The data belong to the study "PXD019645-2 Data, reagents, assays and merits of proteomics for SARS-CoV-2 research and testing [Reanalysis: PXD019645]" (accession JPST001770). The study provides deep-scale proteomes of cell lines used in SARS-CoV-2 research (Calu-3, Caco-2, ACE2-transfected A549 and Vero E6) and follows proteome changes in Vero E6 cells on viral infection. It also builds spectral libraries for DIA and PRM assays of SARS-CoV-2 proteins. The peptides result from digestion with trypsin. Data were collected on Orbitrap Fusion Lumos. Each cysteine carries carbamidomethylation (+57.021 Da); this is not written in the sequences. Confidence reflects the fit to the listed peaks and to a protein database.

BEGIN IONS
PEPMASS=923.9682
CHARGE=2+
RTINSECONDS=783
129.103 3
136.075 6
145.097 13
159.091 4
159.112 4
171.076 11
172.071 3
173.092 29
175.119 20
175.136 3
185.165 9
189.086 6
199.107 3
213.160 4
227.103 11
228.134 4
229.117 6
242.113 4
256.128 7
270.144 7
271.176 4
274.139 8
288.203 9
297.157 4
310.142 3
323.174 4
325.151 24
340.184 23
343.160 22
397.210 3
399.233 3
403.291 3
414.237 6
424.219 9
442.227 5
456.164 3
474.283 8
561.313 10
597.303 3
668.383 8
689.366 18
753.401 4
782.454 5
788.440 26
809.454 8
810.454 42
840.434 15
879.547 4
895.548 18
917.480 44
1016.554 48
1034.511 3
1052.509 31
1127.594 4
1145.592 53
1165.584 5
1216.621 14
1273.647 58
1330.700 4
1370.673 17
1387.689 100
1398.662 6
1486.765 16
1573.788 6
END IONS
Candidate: TATSVNGAEVEVQSWLR
Confidence: secure
Competing matches: none
Modifications: none
Elemental formula: C79H127N23O28
Calculated monoisotopic mass: 1845.9221 Da
Intensity explained: 66%
Backbone bonds with an ion: 15 of 16
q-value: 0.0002
Order not fixed by the main ion series: T1-A2
Interpreted peaks:
* 145.097 = a2
* 159.091 = W immonium
* 171.076 = int(TS-H2O)
* 172.071 = int(NG)
* 173.092 = b2
* 175.119 = y1
* 189.086 = int(TS)
* 228.134 = int(VQ)
* 229.117 = int(EV)
* 256.128 = b3-H2O
* 271.176 = y2-NH3
* 274.139 = b3
* 288.203 = y2
* 343.160 = b4-H2O
* 442.227 = b5-H2O
* 474.283 = y3
* 561.313 = y4
* 689.366 = y5
* 788.440 = y6
* 917.480 = y7
* 1016.554 = y8
* 1127.594 = y9-H2O
* 1145.592 = y9
* 1216.621 = y10
* 1273.647 = y11
* 1370.673 = y12-NH3
* 1387.689 = y12
* 1486.765 = y13
* 1573.788 = y14